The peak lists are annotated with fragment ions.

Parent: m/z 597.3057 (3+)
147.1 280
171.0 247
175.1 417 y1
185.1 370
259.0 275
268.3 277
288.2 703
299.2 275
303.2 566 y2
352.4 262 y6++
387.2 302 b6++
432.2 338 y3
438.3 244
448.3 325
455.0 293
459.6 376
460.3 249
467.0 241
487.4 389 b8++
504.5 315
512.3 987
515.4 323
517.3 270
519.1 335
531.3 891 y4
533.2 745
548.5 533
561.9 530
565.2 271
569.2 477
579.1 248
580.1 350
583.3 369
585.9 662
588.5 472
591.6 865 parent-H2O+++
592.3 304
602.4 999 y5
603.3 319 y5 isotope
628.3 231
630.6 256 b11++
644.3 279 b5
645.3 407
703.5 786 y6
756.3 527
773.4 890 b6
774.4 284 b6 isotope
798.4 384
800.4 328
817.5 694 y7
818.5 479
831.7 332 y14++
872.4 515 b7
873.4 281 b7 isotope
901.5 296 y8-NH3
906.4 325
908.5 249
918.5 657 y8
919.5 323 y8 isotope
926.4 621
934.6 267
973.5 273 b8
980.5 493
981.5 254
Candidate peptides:
  KAEWEEVTNTAVEKR [99%]
Mods: none | Chemical formula: C77H124N22O27 | Calculated monoisotopic mass: 1788.9006 Da | Matched intensity: 41% | Source protein: Titin (TTN, Q8WZ42) | Position in protein: 16470-16484 | Observed mass: 1788.895 Da | Order not fixed by the main ion series: A2-E5

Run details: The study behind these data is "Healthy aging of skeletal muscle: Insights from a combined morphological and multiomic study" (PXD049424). Organism(s): Homo sapiens. The proteins had been digested by trypsin. The instrument in this experiment was Orbitrap Fusion Lumos; ions were fragmented by HCD. Low-resolution MS/MS; allow 0.5 m/z on fragment masses.